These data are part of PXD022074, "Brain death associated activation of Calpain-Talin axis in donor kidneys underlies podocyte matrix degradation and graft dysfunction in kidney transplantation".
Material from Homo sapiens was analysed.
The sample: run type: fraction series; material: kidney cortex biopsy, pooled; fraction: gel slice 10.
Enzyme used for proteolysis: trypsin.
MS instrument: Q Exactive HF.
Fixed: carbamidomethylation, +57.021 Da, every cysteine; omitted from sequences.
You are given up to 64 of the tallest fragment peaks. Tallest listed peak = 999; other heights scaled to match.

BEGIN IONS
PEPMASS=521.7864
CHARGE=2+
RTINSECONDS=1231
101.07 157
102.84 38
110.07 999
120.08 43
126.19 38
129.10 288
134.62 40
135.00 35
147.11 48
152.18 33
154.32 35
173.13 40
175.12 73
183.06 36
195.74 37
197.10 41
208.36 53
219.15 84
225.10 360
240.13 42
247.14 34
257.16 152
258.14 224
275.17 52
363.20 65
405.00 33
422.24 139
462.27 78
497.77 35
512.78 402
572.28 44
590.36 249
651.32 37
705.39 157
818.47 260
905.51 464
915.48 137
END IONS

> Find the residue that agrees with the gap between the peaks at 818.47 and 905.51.
The spacing comes out at 87.04. That corresponds to serine (S), residue mass 87.03.

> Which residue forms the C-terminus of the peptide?
Arginine, i.e. R.

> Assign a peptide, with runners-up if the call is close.
HSIDKVTSR
Probability correct: 0.99

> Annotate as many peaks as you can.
{"y1": 175.12, "y3": 363.20, "y4": 462.27, "y5": 590.36, "y6": 705.39, "y7": 818.47, "y8": 905.51, "b2": 225.10, "a2": 197.10, "p-H2O++": 512.78, "immonium H": 110.07}

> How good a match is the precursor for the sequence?
The theoretical m/z is 521.7856, which gives an error of +1.5 ppm.

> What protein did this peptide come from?
Mitochondrial Rho GTPase 1 (RHOT1, Q8IXI2), residues 88 to 96.

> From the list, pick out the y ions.
y1, y3, y4, y5, y6, y7 and y8.